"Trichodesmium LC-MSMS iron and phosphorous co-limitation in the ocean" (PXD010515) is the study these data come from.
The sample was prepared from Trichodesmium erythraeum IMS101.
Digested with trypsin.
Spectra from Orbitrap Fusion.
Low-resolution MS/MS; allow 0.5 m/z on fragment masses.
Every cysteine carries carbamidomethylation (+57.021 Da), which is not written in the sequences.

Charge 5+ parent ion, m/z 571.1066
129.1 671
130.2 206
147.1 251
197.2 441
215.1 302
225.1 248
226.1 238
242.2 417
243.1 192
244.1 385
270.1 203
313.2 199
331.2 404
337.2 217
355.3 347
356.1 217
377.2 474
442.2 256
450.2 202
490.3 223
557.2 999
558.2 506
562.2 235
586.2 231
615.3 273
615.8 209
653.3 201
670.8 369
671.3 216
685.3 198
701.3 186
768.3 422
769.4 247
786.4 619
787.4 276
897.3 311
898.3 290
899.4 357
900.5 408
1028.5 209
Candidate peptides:
#1 LKLPEEDKNSQVLQNSEITKPESPK 99%
Molecular formula: C123H207N33O44; Precursor error: -0.3 ppm; Bonds covered: 11 of 24; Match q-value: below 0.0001; Protein: Chaperone protein DnaK (dnaK, Q114R4); Position in protein: 610-634; Stretches of unproven order: L1-K2, P4-Q14, N15-S16, P21-E22
Annotation:
129.1 671 y1-H2O
130.2 206 ?
147.1 251 y1
197.2 441 ?
215.1 302 ?
225.1 248 b2-NH3
226.1 238 ?
242.2 417 b2
243.1 192 ?
244.1 385 y2
270.1 203 ?
313.2 199 y3-H2O
331.2 404 y3
337.2 217 b3-H2O
355.3 347 b3
356.1 217 ?
377.2 474 ?
442.2 256 y4-H2O
450.2 202 y8++
490.3 223 ?
557.2 999 y5
558.2 506 ?
562.2 235 ?
586.2 231 ?
615.3 273 y11++
615.8 209 ?
653.3 201 ?
670.8 369 ?
671.3 216 ?
685.3 198 y6
701.3 186 ?
768.3 422 ?
769.4 247 ?
786.4 619 y7
787.4 276 y7 13C
897.3 311 ?
898.3 290 ?
899.4 357 y8
900.5 408 ?
1028.5 209 y9